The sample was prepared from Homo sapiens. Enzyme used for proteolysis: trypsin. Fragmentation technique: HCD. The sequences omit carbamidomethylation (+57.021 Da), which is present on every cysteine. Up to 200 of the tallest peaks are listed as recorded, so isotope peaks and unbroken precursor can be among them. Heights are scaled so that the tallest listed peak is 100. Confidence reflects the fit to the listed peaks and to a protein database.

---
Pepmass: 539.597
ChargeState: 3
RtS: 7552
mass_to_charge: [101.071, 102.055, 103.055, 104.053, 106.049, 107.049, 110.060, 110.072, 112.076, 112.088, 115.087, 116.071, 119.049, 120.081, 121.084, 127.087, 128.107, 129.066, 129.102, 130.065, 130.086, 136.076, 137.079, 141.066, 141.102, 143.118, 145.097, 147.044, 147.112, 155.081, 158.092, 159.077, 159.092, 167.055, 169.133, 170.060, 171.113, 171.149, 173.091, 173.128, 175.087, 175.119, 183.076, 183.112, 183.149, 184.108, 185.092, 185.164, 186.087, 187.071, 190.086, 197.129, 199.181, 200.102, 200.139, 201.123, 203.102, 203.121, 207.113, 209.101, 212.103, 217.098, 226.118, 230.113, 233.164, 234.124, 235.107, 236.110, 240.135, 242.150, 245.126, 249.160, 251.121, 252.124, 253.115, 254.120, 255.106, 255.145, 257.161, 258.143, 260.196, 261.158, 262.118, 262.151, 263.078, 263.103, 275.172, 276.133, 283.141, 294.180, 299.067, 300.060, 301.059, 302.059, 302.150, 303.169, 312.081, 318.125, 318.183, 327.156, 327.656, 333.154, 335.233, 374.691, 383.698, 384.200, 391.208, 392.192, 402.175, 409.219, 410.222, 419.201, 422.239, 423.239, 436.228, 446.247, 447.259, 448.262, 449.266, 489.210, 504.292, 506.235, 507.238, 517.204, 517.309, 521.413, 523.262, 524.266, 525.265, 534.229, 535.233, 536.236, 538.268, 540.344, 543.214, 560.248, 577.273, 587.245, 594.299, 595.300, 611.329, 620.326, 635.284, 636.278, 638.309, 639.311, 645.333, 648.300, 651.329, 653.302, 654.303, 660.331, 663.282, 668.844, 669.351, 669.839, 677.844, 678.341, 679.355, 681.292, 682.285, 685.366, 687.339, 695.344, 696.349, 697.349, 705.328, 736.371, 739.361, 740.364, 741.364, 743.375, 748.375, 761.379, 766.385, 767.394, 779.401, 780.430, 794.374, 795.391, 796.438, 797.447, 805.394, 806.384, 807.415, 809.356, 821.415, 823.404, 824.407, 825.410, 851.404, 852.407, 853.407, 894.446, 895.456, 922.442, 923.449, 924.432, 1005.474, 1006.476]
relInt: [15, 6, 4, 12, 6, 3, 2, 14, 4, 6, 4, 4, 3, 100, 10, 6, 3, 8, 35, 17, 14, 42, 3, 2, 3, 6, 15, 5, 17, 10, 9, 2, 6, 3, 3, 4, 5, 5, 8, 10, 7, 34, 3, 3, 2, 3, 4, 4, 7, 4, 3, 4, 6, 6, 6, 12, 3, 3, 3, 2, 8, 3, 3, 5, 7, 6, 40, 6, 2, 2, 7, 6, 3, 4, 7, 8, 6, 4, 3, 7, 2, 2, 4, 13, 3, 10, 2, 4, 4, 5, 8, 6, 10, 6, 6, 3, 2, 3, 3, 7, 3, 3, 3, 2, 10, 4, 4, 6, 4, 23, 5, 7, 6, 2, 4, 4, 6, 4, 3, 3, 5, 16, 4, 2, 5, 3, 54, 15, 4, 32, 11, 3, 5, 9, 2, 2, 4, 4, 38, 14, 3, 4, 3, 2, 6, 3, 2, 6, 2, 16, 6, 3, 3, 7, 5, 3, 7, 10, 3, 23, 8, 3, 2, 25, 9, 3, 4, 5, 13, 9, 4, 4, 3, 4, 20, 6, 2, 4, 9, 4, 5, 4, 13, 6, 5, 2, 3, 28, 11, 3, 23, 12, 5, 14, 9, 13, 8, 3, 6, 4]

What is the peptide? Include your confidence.
DFDRFIGATANFSR
How sure: 0.99

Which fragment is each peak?
101.071	int(GA-CO)
112.088	imm(R-NH3)
120.081	imm(F)
121.084	imm(F) iso1
129.066	int(GA)
143.118	int(IG-CO)
145.097	int(AT-CO)
155.081	int(AT-H2O)
158.092	y1-NH3
171.113	int(IG)
173.091	int(AT)
175.119	y1
186.087	int(AN)
212.103	int(GAT-H2O)
230.113	int(GAT)
233.164	int(FI-CO)
234.124	int(NF-CO)
235.107	a2
236.110	a2 iso1
242.150	int(IGA)
245.126	y2-NH3
261.158	int(FI)
262.118	int(NF)
262.151	y2
263.103	b2
318.183	int(FIG)
333.154	int(ANF)
374.691	y7-H2O^2
383.698	y7^2
384.200	y7^2 iso1
391.208	y3-H2O
392.192	y3-NH3
409.219	y3
410.222	y3 iso1
419.201	int(FDR)
506.235	y4-NH3
507.238	y4-NH3 iso1
517.204	b4-NH3
523.262	y4
524.266	y4 iso1
525.265	y4 iso2
534.229	b4
535.233	b4 iso1
536.236	b4 iso2
577.273	y5-NH3
594.299	y5
595.300	y5 iso1
611.329	y11-H2O^2
620.326	y11^2
653.302	a5
654.303	a5 iso1
663.282	b5-H2O
668.844	y12-H2O^2
669.351	y12-H2O^2 iso1
677.844	y12^2
678.341	y12^2 iso1
681.292	b5
695.344	y6
696.349	y6 iso1
697.349	y6 iso2
748.375	y7-H2O
766.385	y7
767.394	y7 iso1
794.374	b6
805.394	y8-H2O
806.384	y8-NH3
823.404	y8
824.407	y8 iso1
825.410	y8 iso2
851.404	b7
852.407	b7 iso1
853.407	b7 iso2
894.446	a8
895.456	a8 iso1
922.442	b8
923.449	b8 iso1
1005.474	b9-H2O
1006.476	b9-H2O iso1

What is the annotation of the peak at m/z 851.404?
At m/z 851.404: b7, corresponding to the first 7 residues (DFDRFIG), charge 1+.

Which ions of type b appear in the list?
b2, b4, b5, b6, b7 and b8.